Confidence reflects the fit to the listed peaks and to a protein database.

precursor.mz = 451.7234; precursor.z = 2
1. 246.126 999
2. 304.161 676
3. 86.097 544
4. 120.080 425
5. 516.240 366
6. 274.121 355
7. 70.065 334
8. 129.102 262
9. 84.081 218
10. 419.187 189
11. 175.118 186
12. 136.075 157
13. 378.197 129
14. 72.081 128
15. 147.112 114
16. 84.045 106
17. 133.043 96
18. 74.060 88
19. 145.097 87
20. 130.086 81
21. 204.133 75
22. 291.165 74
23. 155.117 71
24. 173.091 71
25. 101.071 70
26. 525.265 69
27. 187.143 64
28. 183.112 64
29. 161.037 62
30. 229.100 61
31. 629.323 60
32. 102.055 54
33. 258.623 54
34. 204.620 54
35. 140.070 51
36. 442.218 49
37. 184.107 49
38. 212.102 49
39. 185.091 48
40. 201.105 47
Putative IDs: {"C(cam)IIPN(deam)ER": 0.99}
Mods: carbamidomethylation on C1 and deamidation on N5
Monoisotopic mass: 901.4328 Da
Precursor mass error: -0.6 ppm
Intensity explained: 60%
Bond coverage: 5 of 6
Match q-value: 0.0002
Protein's organism: Mus musculus
Residues the ladder does not order: C1-I2
Peak annotations:
175.118,y1
304.161,y2
419.187,y3
516.240,y4
258.623,y4²⁺
629.323,y5
274.121,b2
133.043,a1
246.126,a2
70.065,immonium P
84.045,immonium E-H2O
86.097,immonium L/I
102.055,immonium E

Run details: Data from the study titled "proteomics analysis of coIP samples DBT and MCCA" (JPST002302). This one is from Mus musculus. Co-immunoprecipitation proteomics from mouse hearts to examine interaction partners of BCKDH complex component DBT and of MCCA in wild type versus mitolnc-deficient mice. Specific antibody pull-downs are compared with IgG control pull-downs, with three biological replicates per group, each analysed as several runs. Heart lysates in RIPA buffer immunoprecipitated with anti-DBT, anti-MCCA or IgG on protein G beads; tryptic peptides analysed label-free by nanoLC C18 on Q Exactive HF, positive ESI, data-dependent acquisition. Sample conditions: genotype: wild type; treatment: anti-MCCA antibody pull-down. Proteins were cut into peptides with trypsin. Note that fragmentation was by HCD.